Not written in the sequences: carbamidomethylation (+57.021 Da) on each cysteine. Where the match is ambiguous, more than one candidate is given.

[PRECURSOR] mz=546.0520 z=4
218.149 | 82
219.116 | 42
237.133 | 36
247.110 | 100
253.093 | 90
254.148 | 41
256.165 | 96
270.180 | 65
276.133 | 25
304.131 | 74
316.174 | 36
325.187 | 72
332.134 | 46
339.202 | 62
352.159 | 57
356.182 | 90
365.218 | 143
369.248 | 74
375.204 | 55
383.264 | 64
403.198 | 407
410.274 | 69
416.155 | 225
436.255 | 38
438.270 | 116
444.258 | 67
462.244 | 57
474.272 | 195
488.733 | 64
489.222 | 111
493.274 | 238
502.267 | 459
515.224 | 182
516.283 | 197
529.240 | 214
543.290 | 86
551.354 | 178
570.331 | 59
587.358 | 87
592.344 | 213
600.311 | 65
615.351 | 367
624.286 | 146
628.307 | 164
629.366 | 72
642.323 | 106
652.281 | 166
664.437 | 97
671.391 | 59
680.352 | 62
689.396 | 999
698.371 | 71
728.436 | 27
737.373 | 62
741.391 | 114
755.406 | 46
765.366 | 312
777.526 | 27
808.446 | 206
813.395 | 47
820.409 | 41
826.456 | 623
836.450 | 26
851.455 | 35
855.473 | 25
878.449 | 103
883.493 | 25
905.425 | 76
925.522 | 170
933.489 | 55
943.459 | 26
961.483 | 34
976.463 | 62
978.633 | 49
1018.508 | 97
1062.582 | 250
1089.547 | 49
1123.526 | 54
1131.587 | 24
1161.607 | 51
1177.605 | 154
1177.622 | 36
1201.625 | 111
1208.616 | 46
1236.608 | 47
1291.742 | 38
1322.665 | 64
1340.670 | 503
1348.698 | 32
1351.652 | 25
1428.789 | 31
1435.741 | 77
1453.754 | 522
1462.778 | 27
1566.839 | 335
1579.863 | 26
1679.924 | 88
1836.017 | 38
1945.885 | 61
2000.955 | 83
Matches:
* VM(ox)VGVIILYDHVHPVGAFAK, probability 99%
Bond coverage: 17 of 19; Protein: CYFIP-related Rac1 interactor B (Cyrib, Q921M7); Position in protein: 256-275; Species: Mus musculus; Observed mass: 2180.179 Da; Order taken from the database: V1-M2, A19-K20
Peak annotations:
ion	m/z
y2	218.149
y3	365.218
y4	436.255
y5	493.274
y6	592.344
y7	689.396
y8	826.456
y9	925.522
y10	1062.582
y11	1177.605
y12	1340.670
y13	1453.754
y14	1566.839
y15	1679.924
y17	1836.017
b2	247.110
b4	403.198
b5	502.267
b6	615.351
b7	728.436
y12-H2O	1322.665
y13-H2O	1435.741
b4-CH4SO	339.202
b5-CH4SO	438.270
b6-CH4SO	551.354
b7-CH4SO	664.437
b8-CH4SO	777.526
b12-CH4SO	1291.742
b13-CH4SO	1428.789
a2	219.116
a4	375.204
a5	474.272
a6	587.358
internal-HV	237.133
internal-DH	253.093
internal-PVG	254.148
internal-VGV	256.165
internal-GVI	270.180
internal-GAF	276.133
internal-M(ox)VG	304.131
internal-PVGA	325.187
internal-DHV	352.159
internal-VGVI	369.248
internal-GVII	383.264
internal-YDH	416.155
internal-DHVH	489.222
internal-YDHV	515.224
internal-LYDH	529.240
internal-PVGAFA	543.290

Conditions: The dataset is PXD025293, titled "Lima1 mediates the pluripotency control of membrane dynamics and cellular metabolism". Biological source: Mus musculus. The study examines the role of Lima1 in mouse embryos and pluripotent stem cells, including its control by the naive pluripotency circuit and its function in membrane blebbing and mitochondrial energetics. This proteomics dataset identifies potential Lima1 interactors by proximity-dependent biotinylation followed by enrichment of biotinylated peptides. The proteins had been digested by trypsin. Spectrometer: timsTOF Pro. Fragment m/z values are singly charged equivalents where a charge could be assigned, and as recorded otherwise.